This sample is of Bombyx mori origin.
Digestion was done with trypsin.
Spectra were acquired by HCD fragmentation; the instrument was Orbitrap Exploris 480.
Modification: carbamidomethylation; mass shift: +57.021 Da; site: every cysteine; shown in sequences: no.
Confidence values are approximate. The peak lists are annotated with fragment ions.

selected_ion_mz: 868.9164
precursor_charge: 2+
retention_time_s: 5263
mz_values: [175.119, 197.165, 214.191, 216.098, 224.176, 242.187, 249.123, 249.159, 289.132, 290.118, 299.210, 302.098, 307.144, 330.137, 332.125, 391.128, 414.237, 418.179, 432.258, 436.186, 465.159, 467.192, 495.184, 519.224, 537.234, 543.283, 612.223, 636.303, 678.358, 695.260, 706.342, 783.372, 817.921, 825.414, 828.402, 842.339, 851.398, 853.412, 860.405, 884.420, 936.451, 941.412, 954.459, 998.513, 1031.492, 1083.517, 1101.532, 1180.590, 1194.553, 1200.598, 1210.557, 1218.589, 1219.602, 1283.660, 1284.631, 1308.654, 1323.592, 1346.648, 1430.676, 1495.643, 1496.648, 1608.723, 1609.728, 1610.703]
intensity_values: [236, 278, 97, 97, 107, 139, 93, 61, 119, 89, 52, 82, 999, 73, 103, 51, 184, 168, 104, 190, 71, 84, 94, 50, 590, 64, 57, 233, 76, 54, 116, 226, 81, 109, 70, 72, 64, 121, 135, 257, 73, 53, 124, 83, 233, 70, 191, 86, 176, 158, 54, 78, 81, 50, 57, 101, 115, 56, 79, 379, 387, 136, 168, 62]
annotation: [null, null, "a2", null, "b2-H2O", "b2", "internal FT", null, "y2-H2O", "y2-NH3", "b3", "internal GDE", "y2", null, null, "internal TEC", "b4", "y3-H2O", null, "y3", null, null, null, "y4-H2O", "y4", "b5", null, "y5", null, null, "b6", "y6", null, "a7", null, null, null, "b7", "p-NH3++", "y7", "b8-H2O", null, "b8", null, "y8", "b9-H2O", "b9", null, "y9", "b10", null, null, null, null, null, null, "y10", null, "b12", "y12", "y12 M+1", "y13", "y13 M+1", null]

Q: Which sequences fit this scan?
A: {"KIGDEYFTFVTECK": 0.99}